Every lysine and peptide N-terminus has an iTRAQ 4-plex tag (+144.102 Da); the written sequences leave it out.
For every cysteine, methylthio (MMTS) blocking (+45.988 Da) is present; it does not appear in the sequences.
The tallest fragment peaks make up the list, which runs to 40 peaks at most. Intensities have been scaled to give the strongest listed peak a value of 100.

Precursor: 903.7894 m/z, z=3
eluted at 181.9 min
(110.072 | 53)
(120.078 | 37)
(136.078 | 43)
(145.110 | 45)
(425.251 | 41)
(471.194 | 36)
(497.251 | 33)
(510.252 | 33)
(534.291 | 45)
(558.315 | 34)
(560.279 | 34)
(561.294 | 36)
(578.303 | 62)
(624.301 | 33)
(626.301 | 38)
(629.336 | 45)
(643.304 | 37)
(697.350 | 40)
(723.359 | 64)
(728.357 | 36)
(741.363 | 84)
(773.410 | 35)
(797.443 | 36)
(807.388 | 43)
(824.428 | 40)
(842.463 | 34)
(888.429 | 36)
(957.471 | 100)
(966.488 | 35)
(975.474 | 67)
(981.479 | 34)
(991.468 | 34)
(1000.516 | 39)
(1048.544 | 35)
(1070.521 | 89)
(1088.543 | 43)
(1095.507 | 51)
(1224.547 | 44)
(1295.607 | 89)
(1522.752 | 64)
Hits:
  AFNTYFSLVNIAEEEFQHLHR 90%
Modifications: only the fixed ones
Molecular formula: C122[13C]3H181N32[15N]O35
Theoretical neutral mass: 2708.3469 Da
Mass error: -0.2 ppm
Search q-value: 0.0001
Source protein: Phosphoenolpyruvate carboxylase (ppc, A0A2W1K3S2)
Order taken from the database: A1-T4, N10-I11, A12-E14, E15-R21
Peak labels: 966.488 y7 | 1295.607 y10 +AEE | 1522.752 y12 +NI | 578.303 b4 | 741.363 b5 +Y | 888.429 b6 +F | 975.474 b7 +S | 1088.543 b8 +L | 723.359 b5-H2O | 957.471 b7-H2O | 110.072 Imm-H | 120.078 Imm-F | 136.078 Imm-Y | 145.110 whole tag

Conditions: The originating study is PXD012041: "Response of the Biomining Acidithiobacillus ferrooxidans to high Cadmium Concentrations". Origin (species): Acidithiobacillus ferrooxidans ATCC 53993. Experimental condition: strain: ATCC 53993; material: cells; itraq mix: control (114), adapted to 100 mM CdSO4 (115), 60 min shock in 75 mM CdSO4 (116). Proteolysis was carried out with trypsin. These spectra were measured on TripleTOF 5600.